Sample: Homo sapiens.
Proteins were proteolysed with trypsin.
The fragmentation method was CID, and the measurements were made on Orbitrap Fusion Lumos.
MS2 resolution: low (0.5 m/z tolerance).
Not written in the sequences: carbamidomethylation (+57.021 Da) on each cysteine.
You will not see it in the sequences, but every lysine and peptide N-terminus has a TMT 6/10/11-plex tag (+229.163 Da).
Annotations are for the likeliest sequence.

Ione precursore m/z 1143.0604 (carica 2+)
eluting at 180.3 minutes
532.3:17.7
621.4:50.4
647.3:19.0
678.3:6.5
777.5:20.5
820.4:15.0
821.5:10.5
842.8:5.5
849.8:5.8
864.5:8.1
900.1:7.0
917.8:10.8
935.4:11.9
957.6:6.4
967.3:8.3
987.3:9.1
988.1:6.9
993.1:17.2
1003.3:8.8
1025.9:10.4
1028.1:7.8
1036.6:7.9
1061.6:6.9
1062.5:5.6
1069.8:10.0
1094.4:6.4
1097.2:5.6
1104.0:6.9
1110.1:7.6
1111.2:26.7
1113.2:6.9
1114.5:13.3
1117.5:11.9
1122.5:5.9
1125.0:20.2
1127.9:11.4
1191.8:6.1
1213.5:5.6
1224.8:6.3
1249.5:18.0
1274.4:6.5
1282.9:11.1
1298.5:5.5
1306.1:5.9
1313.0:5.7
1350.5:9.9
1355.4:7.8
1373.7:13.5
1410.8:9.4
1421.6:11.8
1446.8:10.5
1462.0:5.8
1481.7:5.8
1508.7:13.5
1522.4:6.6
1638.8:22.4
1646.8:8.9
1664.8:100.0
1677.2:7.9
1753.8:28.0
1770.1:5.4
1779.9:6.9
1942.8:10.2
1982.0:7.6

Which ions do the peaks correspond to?
y4 = 532.3 | y5 +D = 647.3 | y8 +WLD = 1061.6 | y10 +ST = 1249.5 | y11 +T = 1350.5 | y12 +A = 1421.6 | y13 +S = 1508.7 | y15 +GV = 1664.8 | y16 +D = 1779.9 | y17 +Y = 1942.8 | b3 +LYD = 621.4 | b4 +G = 678.3 | b5 +V = 777.5 | b6 +S = 864.5 | b7 +A = 935.4 | b8 +T = 1036.6 | b11 +STW = 1410.8 | b13 +LD = 1638.8 | b14 +D = 1753.8 | b16 +VE = 1982.0 | y15-H2O = 1646.8 | y8 13C = 1062.5

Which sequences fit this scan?
1) LYDGVSATSTWLDDVEER (firm)